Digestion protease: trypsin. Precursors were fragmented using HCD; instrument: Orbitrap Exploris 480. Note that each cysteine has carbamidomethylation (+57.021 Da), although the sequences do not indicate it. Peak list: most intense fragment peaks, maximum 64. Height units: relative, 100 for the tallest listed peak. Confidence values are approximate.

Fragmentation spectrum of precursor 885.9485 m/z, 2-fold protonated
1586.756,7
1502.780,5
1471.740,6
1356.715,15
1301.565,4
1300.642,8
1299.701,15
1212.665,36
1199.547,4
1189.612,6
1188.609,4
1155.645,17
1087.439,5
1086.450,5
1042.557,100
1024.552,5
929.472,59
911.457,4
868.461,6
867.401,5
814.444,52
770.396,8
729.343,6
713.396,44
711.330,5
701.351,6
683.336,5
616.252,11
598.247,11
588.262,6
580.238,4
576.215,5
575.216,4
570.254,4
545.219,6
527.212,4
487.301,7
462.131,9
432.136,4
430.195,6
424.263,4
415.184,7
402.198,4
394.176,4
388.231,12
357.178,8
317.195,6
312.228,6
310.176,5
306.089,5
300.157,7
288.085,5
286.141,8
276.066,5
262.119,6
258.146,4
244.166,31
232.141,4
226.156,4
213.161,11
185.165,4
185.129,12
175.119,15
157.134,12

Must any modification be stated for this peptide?
Yes. To report: deamidation on N3.

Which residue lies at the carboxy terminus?
That is arginine (R).

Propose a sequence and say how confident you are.
LAN[Deamidated]DGSGILDTPEVAAAR, 99%

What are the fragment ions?
m/z 175.119: y(1)
m/z 317.195: y(3)
m/z 388.231: y(4)
m/z 487.301: y(5)
m/z 713.396: y(7)
m/z 814.444: y(8)
m/z 929.472: y(9)
m/z 1042.557: y(10)
m/z 1155.645: y(11)
m/z 1212.665: y(12)
m/z 1299.701: y(13)
m/z 1356.715: y(14)
m/z 1471.740: y(15)
m/z 1586.756: y(16)
m/z 185.129: b(2)
m/z 300.157: b(3)
m/z 415.184: b(4)
m/z 616.252: b(7)
m/z 729.343: b(8)
m/z 911.457: y(9)-H2O
m/z 1024.552: y(10)-H2O
m/z 598.247: b(7)-H2O
m/z 711.330: b(8)-H2O
m/z 157.134: a(2)
m/z 588.262: a(7)
m/z 701.351: a(8)
m/z 258.146: SGI internal
m/z 288.085: N[Deamidated]DG internal

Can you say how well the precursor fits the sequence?
Computed m/z 885.9471, giving +1.6 ppm error.

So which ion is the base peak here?
The peak at m/z 1042.557 belongs to y(10), i.e. the last 10 residues (LDTPEVAAAR), charge 1+.

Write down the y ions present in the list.
y1, y3, y4, y5, y7, y8, y9, y10, y11, y12, y13, y14, y15 and y16.